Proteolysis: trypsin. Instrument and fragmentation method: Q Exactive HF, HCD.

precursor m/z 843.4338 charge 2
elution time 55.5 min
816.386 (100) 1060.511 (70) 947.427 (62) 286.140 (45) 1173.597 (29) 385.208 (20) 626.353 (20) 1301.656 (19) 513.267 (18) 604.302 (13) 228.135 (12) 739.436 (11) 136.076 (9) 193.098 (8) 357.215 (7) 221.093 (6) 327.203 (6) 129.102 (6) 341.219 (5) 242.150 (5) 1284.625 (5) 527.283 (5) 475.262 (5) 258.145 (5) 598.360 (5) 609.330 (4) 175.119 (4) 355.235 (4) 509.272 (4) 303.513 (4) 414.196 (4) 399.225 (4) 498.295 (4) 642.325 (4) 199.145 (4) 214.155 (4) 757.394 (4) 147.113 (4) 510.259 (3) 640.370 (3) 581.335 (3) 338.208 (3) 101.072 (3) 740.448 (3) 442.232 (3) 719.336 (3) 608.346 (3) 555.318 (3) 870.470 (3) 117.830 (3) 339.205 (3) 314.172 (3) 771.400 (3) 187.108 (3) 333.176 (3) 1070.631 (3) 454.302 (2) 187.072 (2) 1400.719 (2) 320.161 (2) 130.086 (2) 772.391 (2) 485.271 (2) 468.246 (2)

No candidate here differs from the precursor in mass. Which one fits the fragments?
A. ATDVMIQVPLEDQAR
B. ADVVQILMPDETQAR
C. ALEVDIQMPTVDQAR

Option B: ADVVQILMPDETQAR.

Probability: 99%
Fragment annotation: 101.072 = Q immonium | 175.119 = y1 | 187.072 = b2 | 199.145 = int VV | 214.155 = int QI-CO | 228.135 = int VQ | 242.150 = int QI | 258.145 = a3 | 286.140 = b3 | 314.172 = int DVV | 327.203 = int VVQ | 341.219 = int VQI | 355.235 = int QIL | 357.215 = a4 | 385.208 = b4 | 442.232 = int DVVQ | 454.302 = int VQIL | 475.262 = y4 | 485.271 = a5 | 513.267 = b5 | 598.360 = a6 | 604.302 = y5 | 608.346 = b6-H2O | 609.330 = b6-NH3 | 626.353 = b6 | 642.325 = y11-H2O++ | 719.336 = y6 | 739.436 = b7 | 816.386 = y7 | 870.470 = b8 | 947.427 = y8 | 1060.511 = y9 | 1173.597 = y10 | 1284.625 = y11-NH3 | 1301.656 = y11 | 1400.719 = y12